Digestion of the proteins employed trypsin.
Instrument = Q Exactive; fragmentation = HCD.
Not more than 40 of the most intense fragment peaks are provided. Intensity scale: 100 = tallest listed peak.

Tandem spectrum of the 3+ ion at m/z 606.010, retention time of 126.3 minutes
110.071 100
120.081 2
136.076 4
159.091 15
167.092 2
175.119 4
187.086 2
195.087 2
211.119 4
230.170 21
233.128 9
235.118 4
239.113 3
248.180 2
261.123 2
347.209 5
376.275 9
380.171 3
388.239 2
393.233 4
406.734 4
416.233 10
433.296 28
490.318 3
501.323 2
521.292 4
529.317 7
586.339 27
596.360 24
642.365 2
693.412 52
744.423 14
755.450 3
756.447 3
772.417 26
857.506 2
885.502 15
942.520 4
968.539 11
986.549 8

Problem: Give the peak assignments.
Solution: 376.275 y1 +K[TMT6plex]; 433.296 y2 +G; 596.360 y3 +Y; 693.412 y4 +P; 347.209 y4(2+); 416.233 b2 +[TMT6plex]-GE; 529.317 b3 +L; 586.339 b4 +G; 772.417 b5 +W; 885.502 b6 +L; 986.549 b7 +T; 968.539 b7-H2O; 388.239 a2; 501.323 a3; 744.423 a5; 857.506 a6; 211.119 int(TH-CO); 233.128 int(PY-CO); 235.118 int(HP); 239.113 int(TH); 261.123 int(PY); 110.071 H immonium; 136.076 Y immonium; 159.091 W immonium; 230.170 tag ion

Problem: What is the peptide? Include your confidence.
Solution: [TMT6plex]-GELGWLTHPYGK[TMT6plex] - 99%

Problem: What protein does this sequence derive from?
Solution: Ephrin type-A receptor 2 (Epha2, Q03145), residues 38 to 49.

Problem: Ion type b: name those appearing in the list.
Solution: b2, b3, b4, b5, b6 and b7.

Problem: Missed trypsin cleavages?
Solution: None present.